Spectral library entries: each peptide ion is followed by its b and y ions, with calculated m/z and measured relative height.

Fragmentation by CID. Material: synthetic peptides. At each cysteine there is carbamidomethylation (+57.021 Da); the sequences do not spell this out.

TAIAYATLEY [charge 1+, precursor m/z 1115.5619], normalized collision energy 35
520.277=5 [b5]
591.314=9 [b6]
596.293=3 [y5]
692.361=14 [b7]
759.356=10 [y6]
805.445=38 [b8]
830.393=3 [y7]
934.488=100 [b9]
943.477=3 [y8]

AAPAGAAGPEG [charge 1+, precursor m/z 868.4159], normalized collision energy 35
302.135=2 [y3]
359.156=1 [y4]
368.193=5 [b5]
430.193=7 [y5]
439.230=7 [b6]
501.230=3 [y6]
510.267=22 [b7]
558.252=9 [y7]
567.289=25 [b8]
629.289=2 [y8]
664.341=3 [b9]
726.342=100 [y9]
793.384=21 [b10]
797.379=37 [y10]

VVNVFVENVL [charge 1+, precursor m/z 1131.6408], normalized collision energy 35
559.324=2 [b5]
658.392=4 [b6]
787.435=5 [b7]
901.478=11 [b8]
1000.546=100 [b9]

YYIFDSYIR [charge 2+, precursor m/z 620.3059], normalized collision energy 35
288.203=3 [y2]
327.134=52 [b2]
440.218=19 [b3]
451.266=4 [y3]
457.243=4 [y7^2]
538.298=12 [y4]
587.286=6 [b4]
653.325=25 [y5]
702.313=5 [b5]
789.345=2 [b6]
800.394=87 [y6]
913.478=100 [y7]
952.409=2 [b7]
1065.493=3 [b8]
1076.541=3 [y8]